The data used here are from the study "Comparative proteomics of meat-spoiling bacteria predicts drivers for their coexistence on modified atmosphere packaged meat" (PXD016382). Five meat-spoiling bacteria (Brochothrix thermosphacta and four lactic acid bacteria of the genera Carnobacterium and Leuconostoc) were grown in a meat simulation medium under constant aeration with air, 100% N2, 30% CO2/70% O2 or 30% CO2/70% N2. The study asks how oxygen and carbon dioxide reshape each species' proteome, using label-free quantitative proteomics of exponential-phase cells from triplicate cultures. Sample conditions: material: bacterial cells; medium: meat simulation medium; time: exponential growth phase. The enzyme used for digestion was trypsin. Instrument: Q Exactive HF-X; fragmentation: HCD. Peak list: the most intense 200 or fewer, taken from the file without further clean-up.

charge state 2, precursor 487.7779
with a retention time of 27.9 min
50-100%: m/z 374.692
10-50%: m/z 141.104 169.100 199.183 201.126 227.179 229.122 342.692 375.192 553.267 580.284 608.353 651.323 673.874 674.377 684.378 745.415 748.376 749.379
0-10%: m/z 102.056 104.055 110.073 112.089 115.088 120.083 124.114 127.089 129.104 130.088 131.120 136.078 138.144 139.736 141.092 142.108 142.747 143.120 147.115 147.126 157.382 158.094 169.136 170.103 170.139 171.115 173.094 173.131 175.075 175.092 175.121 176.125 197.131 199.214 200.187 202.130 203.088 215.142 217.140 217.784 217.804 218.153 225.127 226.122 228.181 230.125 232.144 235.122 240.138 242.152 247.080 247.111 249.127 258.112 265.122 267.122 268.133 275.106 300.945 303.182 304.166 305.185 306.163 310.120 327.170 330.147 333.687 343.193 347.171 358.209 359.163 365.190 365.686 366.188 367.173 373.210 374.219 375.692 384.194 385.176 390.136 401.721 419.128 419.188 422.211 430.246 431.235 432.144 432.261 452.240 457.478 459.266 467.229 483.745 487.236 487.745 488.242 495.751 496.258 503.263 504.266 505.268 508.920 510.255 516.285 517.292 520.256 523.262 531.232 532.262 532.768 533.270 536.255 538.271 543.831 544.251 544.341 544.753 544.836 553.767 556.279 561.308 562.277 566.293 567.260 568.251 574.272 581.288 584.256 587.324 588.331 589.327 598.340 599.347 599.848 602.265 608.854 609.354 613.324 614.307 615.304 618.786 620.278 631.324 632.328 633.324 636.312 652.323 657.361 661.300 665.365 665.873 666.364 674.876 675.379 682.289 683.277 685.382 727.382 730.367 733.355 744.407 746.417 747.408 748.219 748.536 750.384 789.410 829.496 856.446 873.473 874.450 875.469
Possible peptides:
1. IIPAGTGM(+15.99)AK: 0.99
Elemental formula: C42H75N11O13S | Calculated monoisotopic mass: 973.5267 Da | Explained intensity: 59%
Annotation: 147.115 is y1 | 218.153 is y2 | 365.190 is y3 | 422.211 is y4 | 523.262 is y5 | 580.284 is y6 | 651.323 is y7 | 748.376 is y8 | 374.692 is y8²⁺ | 431.235 is y9²⁺ | 227.179 is b2 | 129.104 is y1-H2O | 130.088 is y1-NH3 | 201.126 is y2-NH3 | 459.266 is y5-CH4SO | 516.285 is y6-CH4SO | 562.277 is y6-H2O | 587.324 is y7-CH4SO | 684.378 is y8-CH4SO | 730.367 is y8-H2O | 342.692 is y8-CH4SO²⁺ | 365.686 is y8-H2O²⁺ | 199.183 is a2 | 141.104 is internal PA-CO | 169.100 is internal PA | 226.122 is internal PAG | 327.170 is internal PAGT | 384.194 is internal PAGTG | 531.232 is internal PAGTGM(+15.99) | 104.055 is immonium M | 142.108 is internal PA-CO 13C | 170.103 is internal PA 13C | 200.187 is a2 13C | 202.130 is y2-NH3 13C | 228.181 is b2 13C | 343.193 is y8-CH4SO²⁺ 13C | 366.188 is y8-H2O²⁺ 13C | 375.192 is y8²⁺ 13C | 375.692 is y8²⁺ 13C2 | 517.292 is y6-CH4SO 13C | 581.288 is y6 13C | 588.331 is y7-CH4SO 13C | 652.323 is y7 13C | 685.382 is y8-CH4SO 13C | 749.379 is y8 13C | 750.384 is y8 13C2
Likely co-fragmented peptide: VEIQEAQR, 2+, precursor 486.77. Ions: 175.121 is y1 | 229.122 is b2 | 303.182 is y2 | 374.219 is y3 | 503.263 is y4 | 631.324 is y5 | 744.407 is y6